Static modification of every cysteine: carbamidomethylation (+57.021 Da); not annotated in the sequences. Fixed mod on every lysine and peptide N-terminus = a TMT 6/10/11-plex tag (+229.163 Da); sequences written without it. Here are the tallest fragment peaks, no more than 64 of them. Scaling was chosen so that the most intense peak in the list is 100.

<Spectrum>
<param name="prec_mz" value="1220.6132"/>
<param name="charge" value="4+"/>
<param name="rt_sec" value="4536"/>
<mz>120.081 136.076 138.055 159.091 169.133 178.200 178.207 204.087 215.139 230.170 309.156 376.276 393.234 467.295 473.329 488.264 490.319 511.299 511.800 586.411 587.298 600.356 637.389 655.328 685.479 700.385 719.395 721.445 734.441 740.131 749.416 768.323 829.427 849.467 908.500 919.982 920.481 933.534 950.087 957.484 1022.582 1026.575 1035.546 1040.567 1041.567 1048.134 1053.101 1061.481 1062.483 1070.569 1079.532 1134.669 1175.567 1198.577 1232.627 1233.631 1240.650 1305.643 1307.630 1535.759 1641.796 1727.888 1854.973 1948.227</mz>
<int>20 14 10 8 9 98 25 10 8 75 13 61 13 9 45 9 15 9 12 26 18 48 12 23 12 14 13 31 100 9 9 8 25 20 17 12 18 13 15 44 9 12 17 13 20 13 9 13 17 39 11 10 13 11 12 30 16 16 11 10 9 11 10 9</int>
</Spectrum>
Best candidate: ENNIEQIYPVNAISFHNIHNTFATGGSDGFVNIWDPFNK picked at isotope +1
Estimated confidence: 0.40
Next best: ENNIEQIYPVN[+0.9840]AISFHNIHNTFATGGSDGFVNIWDPFNK (0.25); ENNIEQIYPVNAISFHN[+0.9840]IHNTFATGGSDGFVNIWDPFNK (0.20); something unlisted (0.15)
Protein: Mitotic checkpoint protein BUB3 (Bub3, Q9WVA3)
Position in protein: 228-266
Organism: Mus musculus
Observed mass: 4878.424 Da (M+1 peak)
Fragment matches for the first candidate: 734.44 = y(4); 230.17 = intact tag; 376.28 = y(1); 957.48 = b(6); 1070.57 = b(7); 1233.63 = b(8); 829.43 = b(5); 120.08 = imm(F); 849.47 = y(5); 587.30 = b(3); 1035.55 = y(6); 490.32 = y(2); 136.08 = imm(Y); 700.39 = b(4); 637.39 = y(3); 159.09 = imm(W)

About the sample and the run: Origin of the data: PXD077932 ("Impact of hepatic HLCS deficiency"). Origin (species): Mus musculus. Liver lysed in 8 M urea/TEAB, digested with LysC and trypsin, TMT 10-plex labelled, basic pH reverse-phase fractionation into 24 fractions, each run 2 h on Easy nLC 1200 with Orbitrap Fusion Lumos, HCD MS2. The sample: run type: fraction series; material: liver; genotype: Hlcs floxed; time: 24 h fasted; tmt mix: eGFP-injected control and iCre-injected Hlcs liver knockout; fraction: 11. Proteins were subjected to digestion with trypsin. Instrument used: Orbitrap Fusion Lumos. Fragmentation used: HCD.